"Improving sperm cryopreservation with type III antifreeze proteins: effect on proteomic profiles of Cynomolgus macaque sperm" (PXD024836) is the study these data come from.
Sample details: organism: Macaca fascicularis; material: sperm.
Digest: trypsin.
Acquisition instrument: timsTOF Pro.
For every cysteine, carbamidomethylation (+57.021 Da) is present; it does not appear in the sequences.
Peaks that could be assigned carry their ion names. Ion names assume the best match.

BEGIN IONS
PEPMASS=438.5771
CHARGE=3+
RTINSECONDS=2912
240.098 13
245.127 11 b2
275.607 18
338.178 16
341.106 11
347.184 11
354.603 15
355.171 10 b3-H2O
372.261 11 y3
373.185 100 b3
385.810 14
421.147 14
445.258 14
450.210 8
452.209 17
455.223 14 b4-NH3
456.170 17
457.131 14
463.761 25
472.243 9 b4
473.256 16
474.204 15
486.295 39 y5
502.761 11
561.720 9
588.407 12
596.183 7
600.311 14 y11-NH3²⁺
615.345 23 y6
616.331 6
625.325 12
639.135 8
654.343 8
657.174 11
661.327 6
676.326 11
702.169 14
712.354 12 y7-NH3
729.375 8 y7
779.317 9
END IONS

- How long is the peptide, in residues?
  12 residues long.

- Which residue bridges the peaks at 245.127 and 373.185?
  The observed gap, 128.058, agrees with the residue mass of glutamine (Q), 128.059.

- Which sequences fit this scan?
  PFQVINEGGKPK (confidence 0.99)

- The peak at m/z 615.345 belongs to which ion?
  Peak m/z 615.345 -> y6: the last 6 residues (EGGKPK), charge 1+.

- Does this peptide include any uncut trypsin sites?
  None present.

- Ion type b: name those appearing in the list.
  b2, b3 and b4.

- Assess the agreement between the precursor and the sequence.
  The theoretical value, m/z 438.5786, yields a relative error of -3.4 ppm.